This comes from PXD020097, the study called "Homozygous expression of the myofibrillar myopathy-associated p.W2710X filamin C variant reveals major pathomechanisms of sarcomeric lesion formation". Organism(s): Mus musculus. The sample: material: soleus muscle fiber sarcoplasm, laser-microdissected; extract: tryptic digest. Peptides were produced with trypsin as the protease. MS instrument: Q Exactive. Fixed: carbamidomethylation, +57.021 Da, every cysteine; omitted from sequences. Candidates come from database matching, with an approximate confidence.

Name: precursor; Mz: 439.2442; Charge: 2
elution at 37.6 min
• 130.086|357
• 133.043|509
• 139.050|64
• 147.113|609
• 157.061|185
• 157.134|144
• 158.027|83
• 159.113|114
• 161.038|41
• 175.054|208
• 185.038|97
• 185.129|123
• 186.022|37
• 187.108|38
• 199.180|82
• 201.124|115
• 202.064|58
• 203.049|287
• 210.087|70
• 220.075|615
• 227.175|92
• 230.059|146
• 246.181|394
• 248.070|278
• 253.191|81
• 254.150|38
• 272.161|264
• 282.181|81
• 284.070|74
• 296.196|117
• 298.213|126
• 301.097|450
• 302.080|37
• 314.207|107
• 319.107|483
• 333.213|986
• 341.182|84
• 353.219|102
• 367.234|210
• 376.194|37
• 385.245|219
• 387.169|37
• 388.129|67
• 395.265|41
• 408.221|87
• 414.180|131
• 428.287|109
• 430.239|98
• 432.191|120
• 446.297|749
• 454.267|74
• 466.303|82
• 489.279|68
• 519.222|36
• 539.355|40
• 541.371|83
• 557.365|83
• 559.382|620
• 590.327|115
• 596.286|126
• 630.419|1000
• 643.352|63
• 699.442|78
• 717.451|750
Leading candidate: CSALLSVK
Confidence: very high
Next best: n/a
Formula: C37H68N10O12S; Theoretical neutral mass: 876.4739 Da; Precursor error: -0.0 ppm; Backbone bonds with an ion: 7 of 7; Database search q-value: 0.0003; Protein: Titin (Ttn, A2ASS6); Neutral mass: 876.474 Da
Fragment annotation:
- y1-NH3, 130.086
- a1, 133.043
- y1, 147.113
- internal AL-CO, 157.134
- internal SV-CO, 159.113
- internal AL, 185.129
- internal SV, 187.108
- internal LL-CO, 199.180
- internal LS, 201.124
- a2, 220.075
- internal LL, 227.175
- b2-H2O, 230.059
- y2, 246.181
- b2, 248.070
- internal SAL-H2O, 254.150
- internal SAL, 272.161
- internal LLS-H2O, 296.196
- internal ALL, 298.213
- b3-H2O, 301.097
- internal LLS, 314.207
- b3, 319.107
- y3, 333.213
- internal SALL, 385.245
- b4-H2O, 414.180
- y4-H2O, 428.287
- prec-H2O 2+, 430.239
- b4, 432.191
- y4, 446.297
- y5-H2O, 541.371
- y5, 559.382
- y6, 630.419
- y7-H2O, 699.442
- y7, 717.451